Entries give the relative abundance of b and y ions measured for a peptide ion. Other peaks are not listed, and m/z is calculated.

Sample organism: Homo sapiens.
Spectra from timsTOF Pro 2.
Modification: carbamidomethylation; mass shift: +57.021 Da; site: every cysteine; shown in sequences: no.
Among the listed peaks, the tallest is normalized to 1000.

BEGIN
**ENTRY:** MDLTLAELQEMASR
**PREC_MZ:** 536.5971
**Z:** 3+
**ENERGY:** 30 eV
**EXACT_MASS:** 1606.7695
#m/z  rel. int.  annotation
247.075  833  b2
360.159  590  b3
461.206  888  b4
464.229  919  y4
574.291  801  b5
574.292  665  y10++
593.271  1000  y5
645.328  764  b6
721.330  708  y6
774.370  770  b7
834.414  335  y7
1034.494  484  y9
END

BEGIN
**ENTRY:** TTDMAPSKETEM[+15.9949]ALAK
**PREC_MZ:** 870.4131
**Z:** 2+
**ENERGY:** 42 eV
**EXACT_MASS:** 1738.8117
#m/z  rel. int.  annotation
318.130  1000  b3
331.234  734  y3
449.170  905  b4
520.207  935  b5
549.307  402  y5
617.260  491  b6
704.292  840  b7
908.439  349  y8
1220.619  379  y11
1409.592  734  b13
1593.714  284  b15
END

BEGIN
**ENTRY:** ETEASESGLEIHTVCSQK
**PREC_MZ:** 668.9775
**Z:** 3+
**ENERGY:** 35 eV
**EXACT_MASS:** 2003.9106
#m/z  rel. int.  annotation
275.171  467  y2
360.140  551  b3
551.271  787  y9++
621.302  423  y5
636.324  312  y11++
679.840  1000  y12++
722.350  85  y6
744.362  735  y13++
787.878  544  y14++
823.396  621  y15++
859.409  441  y7
887.917  471  y16++
938.441  772  y17++
972.493  349  y8
1101.536  188  y9
1358.673  302  y12
END

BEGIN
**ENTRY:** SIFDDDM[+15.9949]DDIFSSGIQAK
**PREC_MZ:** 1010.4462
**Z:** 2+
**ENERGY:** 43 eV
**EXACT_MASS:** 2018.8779
#m/z  rel. int.  annotation
346.208  473  y3
459.293  248  y4
516.314  477  y5
603.346  622  y6
690.378  542  y7
693.273  328  b6
837.446  1000  y8
840.308  313  b7
950.531  538  y9
1070.362  195  b9
1180.584  229  y11
1327.620  435  y12
1504.578  218  b13
1672.701  263  y15
END

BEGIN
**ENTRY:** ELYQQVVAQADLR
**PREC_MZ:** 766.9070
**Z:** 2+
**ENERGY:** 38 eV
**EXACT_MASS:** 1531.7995
#m/z  rel. int.  annotation
288.203  976  y2
406.197  828  b3
474.267  749  y4
602.326  485  y5
662.314  693  b5
673.363  601  y6
761.383  564  b6
772.431  405  y7
871.500  1000  y8
999.558  656  y9
1127.617  405  y10
1245.611  1000  b11
1290.680  98  y11
END

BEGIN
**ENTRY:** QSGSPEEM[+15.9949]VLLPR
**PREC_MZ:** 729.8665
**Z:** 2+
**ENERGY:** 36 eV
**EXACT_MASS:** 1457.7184
#m/z  rel. int.  annotation
272.172  944  y2
360.151  676  b4
385.256  944  y3
498.340  1000  y4
597.408  419  y5
744.444  514  y6
873.486  268  y7
1002.529  570  y8
1074.477  313  b10
1099.582  547  y9
1186.614  492  y10
1187.561  503  b11
1243.635  497  y11
END

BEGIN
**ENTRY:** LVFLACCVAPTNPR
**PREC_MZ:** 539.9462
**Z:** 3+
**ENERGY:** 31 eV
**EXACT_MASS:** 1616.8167
#m/z  rel. int.  annotation
292.661  541  y5++
544.349  347  b5
584.315  1000  y5
655.352  722  y6
704.380  245  b6
754.421  459  y7
1074.482  356  y9
END

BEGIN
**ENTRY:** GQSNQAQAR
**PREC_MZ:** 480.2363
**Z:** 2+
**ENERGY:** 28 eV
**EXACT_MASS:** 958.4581
#m/z  rel. int.  annotation
246.156  387  y2
374.215  353  y3
387.162  410  b4
445.252  414  y4
573.310  517  y5
687.353  1000  y6
774.385  981  y7
END

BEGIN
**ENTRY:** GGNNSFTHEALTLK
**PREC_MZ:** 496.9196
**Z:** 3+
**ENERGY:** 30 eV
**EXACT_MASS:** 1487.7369
#m/z  rel. int.  annotation
260.197  522  y2
361.245  871  y3
406.237  804  y7++
430.168  399  b5
456.761  305  y8++
474.329  328  y4
530.295  302  y9++
545.366  431  y5
573.811  1000  y10++
630.833  243  y11++
674.408  340  y6
687.854  408  y12++
716.365  455  y13++
811.467  384  y7
815.343  167  b8
912.515  249  y8
944.386  387  b9
1128.507  396  b11
END